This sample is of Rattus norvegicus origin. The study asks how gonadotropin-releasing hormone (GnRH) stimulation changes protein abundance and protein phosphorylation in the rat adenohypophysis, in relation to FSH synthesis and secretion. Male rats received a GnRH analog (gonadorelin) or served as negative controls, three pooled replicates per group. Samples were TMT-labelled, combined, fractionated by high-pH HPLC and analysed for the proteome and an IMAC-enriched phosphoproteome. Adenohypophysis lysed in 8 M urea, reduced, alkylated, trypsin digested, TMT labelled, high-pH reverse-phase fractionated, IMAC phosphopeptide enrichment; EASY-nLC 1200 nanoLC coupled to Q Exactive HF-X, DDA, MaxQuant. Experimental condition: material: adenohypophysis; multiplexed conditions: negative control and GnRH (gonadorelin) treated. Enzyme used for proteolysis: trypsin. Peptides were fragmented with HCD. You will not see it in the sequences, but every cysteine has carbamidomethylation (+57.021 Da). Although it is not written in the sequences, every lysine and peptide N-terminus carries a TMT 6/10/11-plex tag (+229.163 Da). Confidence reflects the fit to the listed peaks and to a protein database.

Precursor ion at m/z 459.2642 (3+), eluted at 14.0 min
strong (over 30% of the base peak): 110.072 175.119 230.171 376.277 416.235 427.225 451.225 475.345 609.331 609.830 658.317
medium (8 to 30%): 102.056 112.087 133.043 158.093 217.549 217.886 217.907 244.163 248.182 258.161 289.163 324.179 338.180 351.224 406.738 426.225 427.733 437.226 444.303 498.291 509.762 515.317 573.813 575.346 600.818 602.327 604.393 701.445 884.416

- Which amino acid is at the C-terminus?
  The residue is lysine (K).

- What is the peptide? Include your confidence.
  {"RECPEVK": "99%"}

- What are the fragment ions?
  102.056 immonium E; 112.087 immonium R-NH3; 133.043 immonium C(cam); 230.171 whole tag; 258.161 b2(2+); 338.180 b3(2+); 351.224 y4(2+); 376.277 y1; 451.225 b5(2+); 475.345 y2; 498.291 b2-NH3; 515.317 b2; 604.393 y3; 658.317 b3-NH3; 701.445 y4; 884.416 b5-NH3

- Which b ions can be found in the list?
  b2, b3 and b5.

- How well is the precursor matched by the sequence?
  A theoretical m/z of 459.2638 puts the error at +0.9 ppm.

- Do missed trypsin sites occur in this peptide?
  The number of missed sites is 1: after R1.